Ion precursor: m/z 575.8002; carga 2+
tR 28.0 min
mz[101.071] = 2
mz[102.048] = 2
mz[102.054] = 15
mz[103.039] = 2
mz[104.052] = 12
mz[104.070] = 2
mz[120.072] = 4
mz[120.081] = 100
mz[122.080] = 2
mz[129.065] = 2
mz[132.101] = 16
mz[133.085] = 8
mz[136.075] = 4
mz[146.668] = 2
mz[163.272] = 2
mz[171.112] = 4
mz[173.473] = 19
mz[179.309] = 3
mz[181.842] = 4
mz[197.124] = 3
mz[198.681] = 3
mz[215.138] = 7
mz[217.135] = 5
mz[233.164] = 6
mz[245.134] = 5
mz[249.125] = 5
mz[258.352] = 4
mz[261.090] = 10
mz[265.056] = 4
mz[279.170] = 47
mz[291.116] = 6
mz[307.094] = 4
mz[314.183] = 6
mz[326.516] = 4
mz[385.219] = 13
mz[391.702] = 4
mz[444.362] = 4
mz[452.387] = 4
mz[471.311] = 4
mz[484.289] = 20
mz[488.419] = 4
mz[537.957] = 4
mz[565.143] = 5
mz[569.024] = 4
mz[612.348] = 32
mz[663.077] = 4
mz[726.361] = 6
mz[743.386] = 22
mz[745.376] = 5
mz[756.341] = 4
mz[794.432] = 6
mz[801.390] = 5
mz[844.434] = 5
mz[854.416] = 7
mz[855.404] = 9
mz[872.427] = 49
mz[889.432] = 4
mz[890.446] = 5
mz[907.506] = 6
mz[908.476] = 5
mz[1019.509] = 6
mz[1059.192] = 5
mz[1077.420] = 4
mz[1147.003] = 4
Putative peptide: K(gg)AAVQMEFL
Conf.: 99%
Mods: a diglycine remnant of ubiquitin on K1
Molecular formula: C51H83N13O15S
Mass error: +0.5 ppm
Protein match: Solute carrier family 2, facilitated glucose transporter member 2 (Slc2a2, P14246)
Organism: Mus musculus
Observed mass: 1149.586 Da
What each peak is: {"101.07": "imm. Q", "102.05": "imm. E", "104.05": "imm. M", "120.08": "imm. F", "132.10": "y1", "171.11": "int AV", "261.09": "int ME", "279.17": "y2", "314.18": "b2", "385.22": "b3", "484.29": "b4", "612.35": "b5", "726.36": "b6-NH3", "743.39": "b6", "844.43": "a7", "854.42": "b7-H2O", "855.40": "b7-NH3", "872.43": "b7", "890.45": "y8-H2O", "1019.51": "b8"}

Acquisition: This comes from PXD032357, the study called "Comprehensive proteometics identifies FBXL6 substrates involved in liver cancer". Organism: Mus musculus. Sample conditions: material: liver tissue; health: tumour-adjacent tissue. The proteins underwent trypsin digestion. Tandem mass spectra were obtained on Orbitrap Fusion by means of HCD fragmentation.